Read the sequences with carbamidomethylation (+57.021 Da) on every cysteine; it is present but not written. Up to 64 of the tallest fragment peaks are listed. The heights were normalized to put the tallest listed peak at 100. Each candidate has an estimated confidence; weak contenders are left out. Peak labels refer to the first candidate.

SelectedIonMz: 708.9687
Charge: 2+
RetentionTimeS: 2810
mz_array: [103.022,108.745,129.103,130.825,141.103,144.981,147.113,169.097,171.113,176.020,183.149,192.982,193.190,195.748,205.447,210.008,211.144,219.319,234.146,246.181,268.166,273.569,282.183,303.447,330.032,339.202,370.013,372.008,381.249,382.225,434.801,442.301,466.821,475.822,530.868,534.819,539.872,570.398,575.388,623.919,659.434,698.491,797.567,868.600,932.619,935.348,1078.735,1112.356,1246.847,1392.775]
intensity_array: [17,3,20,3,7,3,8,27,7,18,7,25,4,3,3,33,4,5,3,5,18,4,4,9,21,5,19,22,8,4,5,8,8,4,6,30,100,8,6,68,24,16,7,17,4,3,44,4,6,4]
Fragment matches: y1 +K (147.113); y2 +V (246.181); y4 +PV (442.301); y5 +K (570.398); y6 +K (698.491); y7 +V (797.567); y8 +A (868.600); y8^2 (434.801); y10 +PL (1078.735); y10^2 (539.872); y11^2 +A (575.388); y12 +P (1246.847); y12^2 (623.919); y13^2 +A (659.434); b2 +VA (171.113); b3 +P (268.166); b4 +A (339.202); y1-H2O (129.103); int. AP-CO (141.103); int. AP (169.097); int. PL-CO (183.149); int. PL (211.144); int. APL (282.183); int. PLAV (381.249)
Rank 1: VAPAPLAVKKPVVK
Match probability: 99%
Modifications: none | Molecular formula: C68H121N17O15 | Intensity explained: 62% | Protein match: 60S ribosomal protein L7a (Dvir\GJ16679, B4M825) | Protein's organism: Drosophila virilis | Precursor neutral mass: 1415.923 Da

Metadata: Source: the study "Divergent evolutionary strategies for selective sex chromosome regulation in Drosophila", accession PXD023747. The sample was prepared from Drosophila virilis. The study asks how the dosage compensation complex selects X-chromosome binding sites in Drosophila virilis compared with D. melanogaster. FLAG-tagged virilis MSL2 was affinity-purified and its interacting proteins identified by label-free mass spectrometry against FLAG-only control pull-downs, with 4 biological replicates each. Sample details: treatment: FLAG pull-down of MSL2vir-FLAG; extract: anti-FLAG affinity purification, on-bead tryptic digest. Protease: trypsin. Precursors were fragmented using HCD; instrument: Q Exactive HF.